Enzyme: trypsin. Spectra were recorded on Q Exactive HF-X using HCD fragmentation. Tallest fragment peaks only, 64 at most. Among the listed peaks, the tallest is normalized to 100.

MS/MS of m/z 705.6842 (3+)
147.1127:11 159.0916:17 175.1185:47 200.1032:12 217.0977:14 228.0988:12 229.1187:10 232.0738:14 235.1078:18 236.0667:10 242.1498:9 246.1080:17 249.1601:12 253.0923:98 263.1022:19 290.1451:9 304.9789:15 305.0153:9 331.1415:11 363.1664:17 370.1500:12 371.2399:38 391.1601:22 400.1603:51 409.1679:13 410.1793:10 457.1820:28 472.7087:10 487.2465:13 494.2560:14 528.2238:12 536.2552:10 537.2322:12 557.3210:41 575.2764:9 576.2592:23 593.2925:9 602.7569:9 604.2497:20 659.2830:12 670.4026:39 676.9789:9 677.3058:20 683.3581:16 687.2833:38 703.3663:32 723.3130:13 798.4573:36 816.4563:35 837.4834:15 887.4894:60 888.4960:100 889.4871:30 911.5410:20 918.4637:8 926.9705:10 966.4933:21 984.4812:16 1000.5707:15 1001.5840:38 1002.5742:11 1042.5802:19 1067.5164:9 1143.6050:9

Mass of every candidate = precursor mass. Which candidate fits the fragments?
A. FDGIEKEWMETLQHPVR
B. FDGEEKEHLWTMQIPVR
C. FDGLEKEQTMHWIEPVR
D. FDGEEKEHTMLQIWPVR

Final answer: D, FDGEEKEHTMLQIWPVR. Tally of matched b and y ions: 5 for A, 5 for B, 5 for C and 14 for D.

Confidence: 99%
Fragment annotation: immonium W at 159.0916; y1 at 175.1185; a2 at 235.1078; b2 at 263.1022; y3 at 371.2399; b7-H2O++ at 409.1679; b9-H2O++ at 528.2238; b9++ at 537.2322; y4 at 557.3210; b10++ at 602.7569; b11++ at 659.2830; y5 at 670.4026; b12++ at 723.3130; y6 at 798.4573; y7 at 911.5410; y15-NH3++ at 918.4637; y15++ at 926.9705; y16++ at 984.4812; y8 at 1042.5802